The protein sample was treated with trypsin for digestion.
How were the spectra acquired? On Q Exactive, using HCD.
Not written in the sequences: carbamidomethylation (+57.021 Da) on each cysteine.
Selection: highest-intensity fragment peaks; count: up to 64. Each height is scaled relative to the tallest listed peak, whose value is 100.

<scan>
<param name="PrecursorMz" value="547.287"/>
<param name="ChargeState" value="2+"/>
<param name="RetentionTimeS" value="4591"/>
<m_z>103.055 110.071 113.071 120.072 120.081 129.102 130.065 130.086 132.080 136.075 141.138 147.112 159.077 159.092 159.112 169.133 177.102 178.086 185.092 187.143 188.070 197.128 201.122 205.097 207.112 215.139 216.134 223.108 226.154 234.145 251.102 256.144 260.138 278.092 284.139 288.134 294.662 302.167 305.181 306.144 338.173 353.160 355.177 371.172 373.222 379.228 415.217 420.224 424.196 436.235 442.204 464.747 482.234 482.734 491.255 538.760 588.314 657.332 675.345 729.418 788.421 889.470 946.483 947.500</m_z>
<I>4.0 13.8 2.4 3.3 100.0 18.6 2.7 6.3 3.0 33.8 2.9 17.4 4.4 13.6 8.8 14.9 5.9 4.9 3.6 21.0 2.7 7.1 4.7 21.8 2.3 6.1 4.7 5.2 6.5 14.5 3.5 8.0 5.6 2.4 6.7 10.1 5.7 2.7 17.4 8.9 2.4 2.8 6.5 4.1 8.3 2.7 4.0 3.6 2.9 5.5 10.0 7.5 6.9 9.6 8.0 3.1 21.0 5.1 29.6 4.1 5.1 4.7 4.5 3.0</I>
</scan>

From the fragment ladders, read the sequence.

Since the precursor at m/z 547.287 has charge 2+, its neutral mass is 1092.559 Da.

y series, C-terminal end first, starting from the mass of water plus a proton (19.018):
y1 147.112: +128.094 = K
y2 234.145: +87.033 = S
y3 305.181: +71.036 = A
y4 491.255: +186.074 = W
y5 588.314: +97.059 = P
y6 675.345: +87.031 = S
y7 788.421: +113.076 = L/I
y8 889.470: +101.049 = T
Final y -> MH+: 204.10 = a gap that fits F + G (order open)

b ions in order from the N-terminus, measured from a proton (1.007):
b2 205.097: +204.090 = a gap that fits F + G (order open)
b3 306.144: +101.047 = T

From these steps alone: [204.090 Da]TLSPWASK. Mass does not tell L from I, so L stands for either.

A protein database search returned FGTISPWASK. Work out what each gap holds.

FG accounts for the 204.090 gap (calc. 204.090).
The peptide's calculated mass is 1092.560 Da.

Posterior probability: 99%
Ion assignments: 120.081 = imm(F), 675.345 = y6, 205.097 = b2, 187.143 = TI-28 internal, 588.314 = y5, 129.102 = y1-18, 305.181 = y3, 147.112 = y1, 234.145 = y2, 159.092 = imm(W), 288.134 = b3-18, 306.144 = b3, 491.255 = y4, 256.144 = PW-28 internal, 464.747 = y9-18(2+), 197.128 = TI-18 internal, 284.139 = PW internal, 355.177 = PWA internal, 130.086 = y1-17, 215.139 = TI internal, 177.102 = a2, 294.662 = y5(2+), 436.235 = y8-18(2+), 788.421 = y7, 657.332 = y6-18, 889.470 = y8, 216.134 = y2-18, 201.122 = IS internal, 159.077 = GT internal, 371.172 = SPW internal, 185.092 = SP internal, 353.160 = SPW-18 internal, 338.173 = y6(2+)